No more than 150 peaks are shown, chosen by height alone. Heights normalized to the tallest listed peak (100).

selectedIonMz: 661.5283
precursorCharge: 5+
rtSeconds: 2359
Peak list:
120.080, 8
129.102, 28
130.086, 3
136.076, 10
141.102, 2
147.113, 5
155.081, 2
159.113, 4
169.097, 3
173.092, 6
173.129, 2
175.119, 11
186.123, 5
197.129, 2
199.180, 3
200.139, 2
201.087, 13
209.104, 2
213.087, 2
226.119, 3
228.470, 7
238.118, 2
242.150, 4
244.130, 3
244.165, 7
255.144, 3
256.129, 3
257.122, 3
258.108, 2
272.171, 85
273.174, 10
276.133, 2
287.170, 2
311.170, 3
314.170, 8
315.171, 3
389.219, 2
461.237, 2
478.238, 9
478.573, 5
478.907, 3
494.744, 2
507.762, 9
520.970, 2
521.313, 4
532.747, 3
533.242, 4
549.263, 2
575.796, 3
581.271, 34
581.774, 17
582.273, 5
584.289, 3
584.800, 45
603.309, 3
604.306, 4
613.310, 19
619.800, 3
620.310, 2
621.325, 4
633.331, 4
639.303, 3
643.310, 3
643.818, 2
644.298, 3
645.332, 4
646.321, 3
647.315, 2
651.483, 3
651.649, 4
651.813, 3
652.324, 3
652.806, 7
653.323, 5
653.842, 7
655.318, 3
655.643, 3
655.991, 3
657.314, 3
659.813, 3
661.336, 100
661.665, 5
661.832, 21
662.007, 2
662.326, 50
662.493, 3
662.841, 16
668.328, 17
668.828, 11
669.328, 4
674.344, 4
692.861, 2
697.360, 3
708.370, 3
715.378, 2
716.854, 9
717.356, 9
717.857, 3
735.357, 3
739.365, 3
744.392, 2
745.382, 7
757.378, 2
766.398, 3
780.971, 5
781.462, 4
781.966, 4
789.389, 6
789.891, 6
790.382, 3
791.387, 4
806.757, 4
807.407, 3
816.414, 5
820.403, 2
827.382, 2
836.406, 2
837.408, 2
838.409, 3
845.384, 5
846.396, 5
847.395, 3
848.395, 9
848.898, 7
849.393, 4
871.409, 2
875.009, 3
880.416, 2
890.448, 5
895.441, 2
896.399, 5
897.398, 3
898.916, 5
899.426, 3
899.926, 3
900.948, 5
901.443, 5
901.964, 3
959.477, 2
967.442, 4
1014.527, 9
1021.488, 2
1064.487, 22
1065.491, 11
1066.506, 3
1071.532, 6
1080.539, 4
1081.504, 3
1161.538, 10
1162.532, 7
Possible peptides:
1. AELFQQEQQSADKPASLPPASQASNHRDPR (fairly confident)
Modifications: none; Precursor mass error: +0.7 ppm; Explained intensity: 23%; Cleavages seen: 11 of 29; Protein: Death-inducer obliterator 1 (DIDO1, Q9BTC0); Organism: Homo sapiens; Observed mass: 3302.605 Da; Residues whose order the peaks leave open: Q5-A15, S16-L17, S21-D28
Interpreted peaks: 120.080: immonium F | 173.092: a2 | 175.119: y1 | 201.087: b2 | 238.118: int(PAS-H2O) | 255.144: y2-NH3 | 256.129: int(PAS) | 272.171: y2 | 273.174: y2 M+1 | 314.170: b3 | 315.171: b3 M+1 | 389.219: int(LFQ) | 461.237: b4 | 478.238: y13³⁺ | 478.573: y13³⁺ M+1 | 478.907: y13³⁺ M+2 | 584.289: y10²⁺ | 619.800: y11²⁺ | 647.315: y29⁵⁺ | 659.813: y12-NH3²⁺ | 668.328: y12²⁺ | 668.828: y12²⁺ M+1 | 669.328: y12²⁺ M+2 | 716.854: y13²⁺ | 717.356: y13²⁺ M+1 | 717.857: y13²⁺ M+2 | 836.406: b15²⁺

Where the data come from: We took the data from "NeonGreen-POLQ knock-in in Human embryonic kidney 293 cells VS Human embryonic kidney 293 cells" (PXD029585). Species of origin: Homo sapiens. Recorded for this sample: strain: HEK-293T; material: nuclear extract; extract: mNeonGreen-Trap immunoprecipitation. For digestion, trypsin was used. Fragmentation was carried out by HCD, with Orbitrap Exploris 480 as the instrument.